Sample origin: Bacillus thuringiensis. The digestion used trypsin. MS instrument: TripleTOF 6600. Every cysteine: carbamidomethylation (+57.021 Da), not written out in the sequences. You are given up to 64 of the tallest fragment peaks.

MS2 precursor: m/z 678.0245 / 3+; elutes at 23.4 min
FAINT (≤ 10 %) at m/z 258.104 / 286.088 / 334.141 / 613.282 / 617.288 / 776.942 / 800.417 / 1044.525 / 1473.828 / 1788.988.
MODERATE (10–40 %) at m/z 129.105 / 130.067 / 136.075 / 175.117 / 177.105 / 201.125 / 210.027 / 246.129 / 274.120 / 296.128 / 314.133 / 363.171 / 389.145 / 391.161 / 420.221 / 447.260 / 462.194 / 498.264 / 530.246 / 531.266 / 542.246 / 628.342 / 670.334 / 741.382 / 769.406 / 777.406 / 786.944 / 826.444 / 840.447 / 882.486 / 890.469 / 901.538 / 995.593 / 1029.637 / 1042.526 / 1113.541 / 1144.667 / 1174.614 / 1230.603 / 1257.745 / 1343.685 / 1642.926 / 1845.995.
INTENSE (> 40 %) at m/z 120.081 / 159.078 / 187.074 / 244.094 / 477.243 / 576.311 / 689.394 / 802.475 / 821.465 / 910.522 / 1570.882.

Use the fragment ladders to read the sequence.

Precursor m/z = 678.0245, charge = 3+, neutral mass = 2031.052 Da.

y series, reading in from the C-terminus, initial value water plus a proton (19.018):
y1 175.117: +156.099 = R
y? 420.221: +245.104 = an unresolved gap
y? 477.243: +57.022 = G
y? 576.311: +99.068 = V
y? 689.394: +113.083 = L/I
y? 802.475: +113.081 = L/I
y? 901.538: +99.063 = V
y? 1029.637: +128.099 = K
y? 1144.667: +115.030 = D
y? 1257.745: +113.078 = L/I
y? 1473.828: +216.083 = a gap that may be D + T, or E + S (this step gives no order)
y? 1570.882: +97.054 = P
y? 1788.988: +218.106 = a gap that may be A + F (this step gives no order)
y? 1845.995: +57.007 = G
Last y -> MH+ (whole peptide): 186.06 = a gap that may be W, or A + D, or E + G (this step gives no order)

b ladder, read from the N-terminal end, beginning with a proton (1.007):
b? 187.074: +186.067 = a gap that may be W, or A + D, or E + G (this step gives no order)
b? 244.094: +57.020 = G
b? 391.161: +147.067 = F
b? 462.194: +71.033 = A
b? 1230.603: +768.409 = an unresolved gap
b? 1343.685: +113.082 = L/I

That gives <186.067>GFAP<216.083>LDKVLLVG<245.104>R; these steps do not settle the rest. Mass does not tell L from I, so L stands for either.

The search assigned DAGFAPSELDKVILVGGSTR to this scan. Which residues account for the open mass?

- DA: calculated 186.064, observed 186.067
- SE: calculated 216.075, observed 216.083
- GST: calculated 245.101, observed 245.104
Its calculated mass is 2031.064 Da, and the precursor gives 2031.052.

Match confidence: 0.99
Identified fragments: imm(F) = 120.081, a2 = 159.078, y1 = 175.117, b2 = 187.074, b3 = 244.094, internal PSE = 314.133, b4 = 391.161, y4 = 420.221, b5 = 462.194, y5 = 477.243, internal PSELD = 542.246, y6 = 576.311, y7 = 689.394, b15-H2O(2+) = 769.406, y15-H2O(2+) = 776.942, y8 = 802.475, y16(2+) = 821.465, b17-H2O(2+) = 826.444, y9 = 901.538, y10 = 1029.637, b11-H2O = 1113.541, y11 = 1144.667, b12 = 1230.603, y12 = 1257.745, b13 = 1343.685, y14 = 1473.828, y15 = 1570.882, y17 = 1788.988, y18 = 1845.995